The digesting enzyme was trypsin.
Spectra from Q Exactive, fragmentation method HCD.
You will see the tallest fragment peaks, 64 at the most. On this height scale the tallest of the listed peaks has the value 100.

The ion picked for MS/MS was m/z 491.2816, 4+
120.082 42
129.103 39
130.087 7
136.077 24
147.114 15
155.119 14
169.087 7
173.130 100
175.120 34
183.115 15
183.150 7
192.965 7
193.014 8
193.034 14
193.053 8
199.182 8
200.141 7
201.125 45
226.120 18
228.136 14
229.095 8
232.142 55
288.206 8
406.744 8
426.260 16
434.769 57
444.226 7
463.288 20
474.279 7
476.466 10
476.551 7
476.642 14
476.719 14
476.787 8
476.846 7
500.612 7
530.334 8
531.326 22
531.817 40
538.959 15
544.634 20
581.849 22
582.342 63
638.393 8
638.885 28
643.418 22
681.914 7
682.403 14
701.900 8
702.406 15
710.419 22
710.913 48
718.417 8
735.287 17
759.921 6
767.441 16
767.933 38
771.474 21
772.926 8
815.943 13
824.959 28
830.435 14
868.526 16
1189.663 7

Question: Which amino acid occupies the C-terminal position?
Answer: Arginine [R].

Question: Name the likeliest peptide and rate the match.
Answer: LSLNNGSITHLVIRPN(+0.98)GR 99%

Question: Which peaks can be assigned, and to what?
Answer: 173.130: a2, 175.120: y1, 183.115: b2-H2O, 200.141: int(LN-CO), 201.125: b2, 228.136: int(LN), 229.095: int(NN), 232.142: y2, 406.744: y7^2, 426.260: y11^3, 444.226: y4, 463.288: y8^2, 474.279: y13^3, 531.817: y9^2, 582.342: y10^2, 638.885: y11^2, 682.403: y12^2, 701.900: y13-H2O^2, 702.406: y13-NH3^2, 710.913: y13^2, 767.933: y14^2, 815.943: y15-H2O^2, 824.959: y15^2

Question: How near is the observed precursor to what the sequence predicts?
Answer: We calculate m/z 491.2774, so the error is +8.5 ppm.

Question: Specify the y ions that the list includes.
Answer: y1, y2, y4, y7, y8, y9, y10, y11, y12, y13, y14 and y15.

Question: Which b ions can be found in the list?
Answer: b2.